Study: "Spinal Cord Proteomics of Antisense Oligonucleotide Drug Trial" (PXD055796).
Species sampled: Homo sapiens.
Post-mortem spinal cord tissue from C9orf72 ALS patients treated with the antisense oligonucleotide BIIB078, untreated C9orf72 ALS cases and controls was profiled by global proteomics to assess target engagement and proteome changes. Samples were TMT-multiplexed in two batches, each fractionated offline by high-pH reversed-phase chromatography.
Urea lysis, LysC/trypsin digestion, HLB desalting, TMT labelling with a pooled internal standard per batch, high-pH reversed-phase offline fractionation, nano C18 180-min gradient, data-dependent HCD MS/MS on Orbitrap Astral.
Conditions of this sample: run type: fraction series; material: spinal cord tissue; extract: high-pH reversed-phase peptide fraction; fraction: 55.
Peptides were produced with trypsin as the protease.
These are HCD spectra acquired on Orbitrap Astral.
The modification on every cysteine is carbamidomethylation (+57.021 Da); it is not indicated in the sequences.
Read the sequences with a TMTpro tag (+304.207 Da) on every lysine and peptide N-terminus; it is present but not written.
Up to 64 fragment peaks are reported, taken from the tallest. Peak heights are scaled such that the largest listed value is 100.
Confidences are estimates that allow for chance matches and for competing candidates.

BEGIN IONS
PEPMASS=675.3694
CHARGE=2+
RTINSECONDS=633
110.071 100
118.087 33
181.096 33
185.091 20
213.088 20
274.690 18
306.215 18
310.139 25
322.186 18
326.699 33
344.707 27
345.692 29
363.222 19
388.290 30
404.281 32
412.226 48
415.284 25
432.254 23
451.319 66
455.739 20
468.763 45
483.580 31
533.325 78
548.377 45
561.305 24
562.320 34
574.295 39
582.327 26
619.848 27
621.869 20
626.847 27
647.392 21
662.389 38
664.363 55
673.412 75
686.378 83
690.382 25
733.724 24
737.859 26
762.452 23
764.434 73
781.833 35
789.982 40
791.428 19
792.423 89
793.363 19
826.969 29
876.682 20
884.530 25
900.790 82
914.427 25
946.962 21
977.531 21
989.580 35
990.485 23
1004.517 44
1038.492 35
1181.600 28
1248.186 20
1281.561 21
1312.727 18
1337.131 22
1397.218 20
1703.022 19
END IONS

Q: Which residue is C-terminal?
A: V, valine.

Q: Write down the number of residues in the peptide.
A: Residues: 9.

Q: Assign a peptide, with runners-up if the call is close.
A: {"VEMQPTELV": "fairly high"}

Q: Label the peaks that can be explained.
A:
* 118.087 = y1
* 404.281 = b1
* 533.325 = b2
* 664.363 = b3
* 686.378 = y6
* 764.434 = a4
* 792.423 = b4

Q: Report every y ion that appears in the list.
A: y1 and y6.

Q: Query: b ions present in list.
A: b1, b2, b3 and b4.

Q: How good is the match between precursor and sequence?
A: Compared with the calculated m/z (675.3689), the error amounts to +0.7 ppm.